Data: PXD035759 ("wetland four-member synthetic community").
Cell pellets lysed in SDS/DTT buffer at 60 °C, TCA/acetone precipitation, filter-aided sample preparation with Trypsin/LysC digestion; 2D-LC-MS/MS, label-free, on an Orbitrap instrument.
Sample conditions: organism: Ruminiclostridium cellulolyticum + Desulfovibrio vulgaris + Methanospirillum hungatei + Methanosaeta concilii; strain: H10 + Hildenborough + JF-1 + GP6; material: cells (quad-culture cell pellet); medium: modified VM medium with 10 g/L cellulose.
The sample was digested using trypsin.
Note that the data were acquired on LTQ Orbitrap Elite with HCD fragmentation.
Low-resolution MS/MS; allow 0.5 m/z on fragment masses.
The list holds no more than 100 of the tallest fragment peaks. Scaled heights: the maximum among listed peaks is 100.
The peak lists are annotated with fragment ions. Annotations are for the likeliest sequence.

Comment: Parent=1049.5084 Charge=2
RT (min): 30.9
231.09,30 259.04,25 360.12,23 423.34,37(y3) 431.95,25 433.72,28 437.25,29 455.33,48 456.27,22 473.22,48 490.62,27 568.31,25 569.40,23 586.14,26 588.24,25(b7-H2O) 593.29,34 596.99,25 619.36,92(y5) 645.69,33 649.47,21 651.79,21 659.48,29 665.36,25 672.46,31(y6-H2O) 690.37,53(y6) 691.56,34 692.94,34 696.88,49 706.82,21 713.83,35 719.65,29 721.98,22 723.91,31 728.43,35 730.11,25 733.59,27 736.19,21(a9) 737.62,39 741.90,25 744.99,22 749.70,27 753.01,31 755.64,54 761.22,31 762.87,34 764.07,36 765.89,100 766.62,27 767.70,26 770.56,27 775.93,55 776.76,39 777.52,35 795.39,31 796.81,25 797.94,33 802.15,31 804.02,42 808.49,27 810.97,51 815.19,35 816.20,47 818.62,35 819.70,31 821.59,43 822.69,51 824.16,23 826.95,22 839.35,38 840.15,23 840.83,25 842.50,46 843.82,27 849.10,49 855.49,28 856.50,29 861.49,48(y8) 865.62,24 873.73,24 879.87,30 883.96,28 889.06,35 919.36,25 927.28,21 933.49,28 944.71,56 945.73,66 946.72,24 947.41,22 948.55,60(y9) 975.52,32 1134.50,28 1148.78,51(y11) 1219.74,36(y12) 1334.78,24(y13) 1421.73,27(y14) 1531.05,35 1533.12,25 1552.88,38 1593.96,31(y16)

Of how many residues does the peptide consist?
22 amino acid residues.

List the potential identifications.
AM(ox)TGGATASDASISGNAPVYLK [0.99]